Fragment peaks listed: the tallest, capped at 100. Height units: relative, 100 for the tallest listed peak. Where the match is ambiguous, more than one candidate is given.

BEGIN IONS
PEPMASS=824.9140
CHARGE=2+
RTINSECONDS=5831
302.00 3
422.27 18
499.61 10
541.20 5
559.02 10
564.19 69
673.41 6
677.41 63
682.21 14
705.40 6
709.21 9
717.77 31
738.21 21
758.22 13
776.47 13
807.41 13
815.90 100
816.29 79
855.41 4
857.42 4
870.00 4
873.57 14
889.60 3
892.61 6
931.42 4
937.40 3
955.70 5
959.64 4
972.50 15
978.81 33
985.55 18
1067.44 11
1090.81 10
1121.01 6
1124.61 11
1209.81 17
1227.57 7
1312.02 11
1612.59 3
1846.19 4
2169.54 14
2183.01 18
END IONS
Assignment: DVADGTNSLVIAAC(cam)SR [0.99]
Monoisotopic mass: 1647.7886 Da
Mass error: +15.0 ppm
Share of listed intensity explained: 60%
Taxon: Desulfonema magnum
Neutral mass: 1647.813 Da
Order not shown by the fragments: D1-V2, D4-T6, C14-R16
Labelled peaks: 422.27 y3 | 541.20 b6-H2O | 559.02 b6 | 564.19 y5 | 673.41 b7 | 677.41 y6 | 682.21 y13^2 | 709.21 y14-H2O^2 | 717.77 y14^2 | 776.47 y7 | 815.90 p-H2O^2 | 855.41 b9-H2O | 873.57 b9 | 889.60 y8 | 955.70 b10-NH3 | 959.64 y9-NH3 | 972.50 b10 | 1067.44 b11-H2O | 1090.81 y10 | 1209.81 b13-H2O | 1227.57 b13

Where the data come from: Sampled organism(s): Desulfonema magnum str. Montpellier. Experimental condition: material: cells; medium: butyrate; extract: whole-cell lysate, in-solution tryptic digest (shotgun). Protein digestion was performed with trypsin. Acquisition was done on Bruker Daltonics amaZon series. MS2 resolution: low (0.5 m/z tolerance).